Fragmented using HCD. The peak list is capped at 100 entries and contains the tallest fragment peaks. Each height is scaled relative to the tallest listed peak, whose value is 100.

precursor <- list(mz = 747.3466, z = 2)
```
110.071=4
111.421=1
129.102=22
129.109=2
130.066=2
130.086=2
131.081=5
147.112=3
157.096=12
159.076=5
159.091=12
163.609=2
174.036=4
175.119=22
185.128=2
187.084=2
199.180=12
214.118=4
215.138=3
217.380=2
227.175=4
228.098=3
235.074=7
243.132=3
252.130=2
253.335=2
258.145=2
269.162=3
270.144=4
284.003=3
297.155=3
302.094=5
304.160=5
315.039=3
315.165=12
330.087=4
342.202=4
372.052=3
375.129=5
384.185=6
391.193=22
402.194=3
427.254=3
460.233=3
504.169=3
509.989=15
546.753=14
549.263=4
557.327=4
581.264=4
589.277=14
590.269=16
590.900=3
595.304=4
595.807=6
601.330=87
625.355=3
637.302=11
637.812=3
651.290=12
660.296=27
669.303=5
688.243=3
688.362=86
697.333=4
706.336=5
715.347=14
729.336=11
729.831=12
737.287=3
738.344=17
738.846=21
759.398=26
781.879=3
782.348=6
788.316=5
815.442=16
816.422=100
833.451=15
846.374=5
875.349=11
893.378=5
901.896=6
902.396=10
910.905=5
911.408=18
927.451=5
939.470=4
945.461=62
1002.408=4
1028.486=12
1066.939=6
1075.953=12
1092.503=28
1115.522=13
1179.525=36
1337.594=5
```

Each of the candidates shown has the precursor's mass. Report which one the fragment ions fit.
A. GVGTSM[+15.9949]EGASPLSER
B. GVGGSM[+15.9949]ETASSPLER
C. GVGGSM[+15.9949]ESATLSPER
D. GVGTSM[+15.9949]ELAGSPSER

Option A.

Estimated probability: 99%
Identified fragments:
ion	m/z
y_8	816.422
y_5	601.330
y_6	688.362
y_9	945.461
y_11	1179.525
y_10	1092.503
y_13-18^2+	660.296
y_7	759.398
y_1	175.119
y_3	391.193
a_2	129.102
precursor-18^2+ 13C	738.846
precursor-18^2+	738.344
y_11^2+	590.269
precursor-64^2+	715.347
y_10^2+	546.753
b_4	315.165
b_2	157.096
y_13-64^2+	637.302
b_10-18	875.349
SM[+15.9949] internal	235.074
b_5-18	384.185
y_9-18	927.451
y_2	304.160
GT internal	159.076
GT-28 internal	131.081
y_13	1337.594
y_13^2+	669.303
b_9-18	788.316
y_11-18^2+	581.264
b_3	214.118
b_4-18	297.155
b_5	402.194
VGT internal	258.145